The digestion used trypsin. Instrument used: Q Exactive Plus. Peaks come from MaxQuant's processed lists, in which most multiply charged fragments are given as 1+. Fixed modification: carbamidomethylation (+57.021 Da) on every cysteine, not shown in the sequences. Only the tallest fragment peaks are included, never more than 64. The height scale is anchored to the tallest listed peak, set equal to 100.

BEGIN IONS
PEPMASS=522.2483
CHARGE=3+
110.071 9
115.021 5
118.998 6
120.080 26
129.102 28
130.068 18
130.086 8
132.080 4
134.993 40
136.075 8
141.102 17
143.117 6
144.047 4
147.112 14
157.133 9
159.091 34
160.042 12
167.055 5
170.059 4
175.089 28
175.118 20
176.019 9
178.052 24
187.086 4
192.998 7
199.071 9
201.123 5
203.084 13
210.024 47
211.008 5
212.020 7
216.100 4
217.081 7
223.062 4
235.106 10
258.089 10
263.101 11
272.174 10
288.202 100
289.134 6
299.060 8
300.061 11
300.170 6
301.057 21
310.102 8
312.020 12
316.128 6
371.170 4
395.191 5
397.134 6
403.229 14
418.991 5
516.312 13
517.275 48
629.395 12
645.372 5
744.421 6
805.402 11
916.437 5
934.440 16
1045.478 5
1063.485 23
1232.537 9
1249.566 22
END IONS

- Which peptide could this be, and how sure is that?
  MALWEECKPCLK
Chance of being right: 99%

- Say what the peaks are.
  517.275: y4, 159.091: W immonium, 129.102: y1-H2O, 175.089: a2, 1063.485: y8, 1249.566: y9, 934.440: y7, 147.112: y1, 203.084: b2, 805.402: y6, 1232.537: y9-NH3, 130.086: y1-NH3, 916.437: y7-H2O, 645.372: y5, 1045.478: y8-H2O, 371.170: int. PCL

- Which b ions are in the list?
  b2.

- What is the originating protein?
  Clusterin (CLU, P10909), residues 107 to 118.